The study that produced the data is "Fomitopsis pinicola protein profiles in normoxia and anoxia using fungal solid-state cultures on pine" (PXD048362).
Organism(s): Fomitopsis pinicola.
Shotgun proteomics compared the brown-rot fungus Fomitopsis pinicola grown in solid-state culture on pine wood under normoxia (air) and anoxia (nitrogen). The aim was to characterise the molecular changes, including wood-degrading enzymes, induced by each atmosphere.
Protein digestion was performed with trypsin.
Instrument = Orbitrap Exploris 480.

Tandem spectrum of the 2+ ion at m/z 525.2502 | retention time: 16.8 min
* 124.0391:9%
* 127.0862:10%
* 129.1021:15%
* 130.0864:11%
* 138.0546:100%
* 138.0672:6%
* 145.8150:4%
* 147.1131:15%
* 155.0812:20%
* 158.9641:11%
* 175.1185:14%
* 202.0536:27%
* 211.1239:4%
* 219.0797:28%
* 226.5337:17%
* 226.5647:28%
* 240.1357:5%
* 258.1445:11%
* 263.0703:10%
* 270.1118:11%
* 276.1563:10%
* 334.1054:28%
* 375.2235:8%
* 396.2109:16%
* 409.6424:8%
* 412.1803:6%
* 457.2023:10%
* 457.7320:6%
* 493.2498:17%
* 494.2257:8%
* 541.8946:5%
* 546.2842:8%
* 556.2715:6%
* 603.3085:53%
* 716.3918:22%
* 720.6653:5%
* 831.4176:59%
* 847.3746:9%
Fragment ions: y1+ +K 147.11 | y2+ +E 276.16 | y3+ +V 375.22 | y5+ +GN 546.28 | y6+ +G 603.31 | y7+ +L 716.39 | y8+ +D 831.42 | b2+ +AM(ox) 219.08 | b3+ +D 334.11 | y1-H2O+ 129.10 | y1-NH3+ 130.09 | y2-H2O+ 258.14 | b2-CH4SO+ 155.08 | precursor-CH4SO++ 493.25
Candidate peptides:
1. AM(ox)DLGGNVEK, probability 99%
PTMs: oxidation on M2
Molecular formula: C42H72N12O17S
Theoretical neutral mass: 1048.4859 Da
Precursor error: -0.1 ppm
Explained intensity: 48%
Bonds covered: 7 of 9
From protein: NAD-binding protein (FOMPIDRAFT_160588, S8FYR4)
Precursor neutral mass: 1048.486 Da
Residues whose order the peaks leave open: A1-M2, G6-N7